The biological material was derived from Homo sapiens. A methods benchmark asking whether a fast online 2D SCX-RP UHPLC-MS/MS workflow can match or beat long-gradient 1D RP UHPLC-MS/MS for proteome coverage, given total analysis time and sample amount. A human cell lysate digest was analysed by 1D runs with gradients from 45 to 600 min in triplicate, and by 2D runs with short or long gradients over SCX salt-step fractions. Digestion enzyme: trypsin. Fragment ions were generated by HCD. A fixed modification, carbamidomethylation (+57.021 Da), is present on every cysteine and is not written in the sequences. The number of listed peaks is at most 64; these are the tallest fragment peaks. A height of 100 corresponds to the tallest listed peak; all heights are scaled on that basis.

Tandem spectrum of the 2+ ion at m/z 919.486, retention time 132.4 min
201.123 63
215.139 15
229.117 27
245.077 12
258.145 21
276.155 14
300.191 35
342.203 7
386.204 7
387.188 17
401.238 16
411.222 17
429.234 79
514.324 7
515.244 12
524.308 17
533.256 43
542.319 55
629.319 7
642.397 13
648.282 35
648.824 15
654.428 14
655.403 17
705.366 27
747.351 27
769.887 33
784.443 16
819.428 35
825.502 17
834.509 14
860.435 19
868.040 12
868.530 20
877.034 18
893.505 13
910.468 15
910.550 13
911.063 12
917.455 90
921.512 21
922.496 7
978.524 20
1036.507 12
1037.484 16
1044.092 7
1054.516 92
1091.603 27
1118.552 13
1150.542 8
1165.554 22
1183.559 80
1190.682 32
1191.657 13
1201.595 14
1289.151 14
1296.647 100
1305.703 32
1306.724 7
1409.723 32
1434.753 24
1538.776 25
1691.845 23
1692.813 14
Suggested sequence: SLVEIIEHGLVDEQQ(+0.98)K - 98%
Molecular formula: C80H132N20O29 | Theoretical neutral mass: 1836.9469 Da | Matched intensity: 84% | Bonds covered: 14 of 15 | Protein match: Splicing factor 3B subunit 1 (SF3B1, O75533) | Protein's organism: Homo sapiens | Observed mass: 1836.957 Da | Residues whose order the peaks leave open: S1-L2
Marked peaks: 201.123 -> b2, 229.117 -> VE internal, 245.077 -> DE internal, 258.145 -> y2-H2O, 276.155 -> y2, 300.191 -> b3, 342.203 -> LVE internal, 386.204 -> y3-H2O, 387.188 -> y3-NH3, 401.238 -> a4, 411.222 -> b4-H2O, 429.234 -> b4, 514.324 -> a5, 515.244 -> y4-H2O, 524.308 -> b5-H2O, 533.256 -> y4, 542.319 -> b5, 648.282 -> y5, 648.824 -> y11++, 655.403 -> b6, 705.366 -> y12++, 747.351 -> y6, 769.887 -> y13++, 784.443 -> b7, 819.428 -> y14++, 860.435 -> y7, 893.505 -> a8, 910.468 -> precursor-H2O++, 917.455 -> y8, 921.512 -> b8, 978.524 -> b9, 1036.507 -> y9-H2O, 1037.484 -> y9-NH3, 1054.516 -> y9, 1091.603 -> b10, 1165.554 -> y10-H2O, 1183.559 -> y10, 1190.682 -> b11, 1296.647 -> y11, 1305.703 -> b12, 1409.723 -> y12, 1434.753 -> b13, 1538.776 -> y13, 1691.845 -> b15